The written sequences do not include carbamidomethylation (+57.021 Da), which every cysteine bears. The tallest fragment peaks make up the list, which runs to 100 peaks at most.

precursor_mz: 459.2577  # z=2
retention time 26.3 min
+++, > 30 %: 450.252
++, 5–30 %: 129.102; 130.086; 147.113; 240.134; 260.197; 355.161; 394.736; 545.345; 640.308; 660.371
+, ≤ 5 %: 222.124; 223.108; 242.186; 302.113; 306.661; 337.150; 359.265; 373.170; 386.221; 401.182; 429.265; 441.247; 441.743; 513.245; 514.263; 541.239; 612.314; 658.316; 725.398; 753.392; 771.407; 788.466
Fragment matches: 147.113 is y1+ | 260.197 is y2+ | 359.265 is y3+ | 545.345 is y4+ | 660.371 is y5+ | 788.466 is y6+ | 394.736 is y6++ | 373.170 is b3+ | 658.316 is b5+ | 771.407 is b6+ | 129.102 is y1-H2O+ | 130.086 is y1-NH3+ | 242.186 is y2-H2O+ | 386.221 is y6-NH3++ | 240.134 is b2-H2O+ | 355.161 is b3-H2O+ | 541.239 is b4-H2O+ | 640.308 is b5-H2O+ | 753.392 is b6-H2O+ | 450.252 is precursor-H2O++ | 302.113 is int. DW | 401.182 is int. DWV | 514.263 is int. DWVI
Interpretation: EKDWVIK
P(correct): 99%
Modifications: none; Monoisotopic mass: 916.5018 Da; Bonds covered: 6 of 6; Order not fixed by the main ion series: none

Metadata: Fragmented by HCD. Source: synthetic peptides.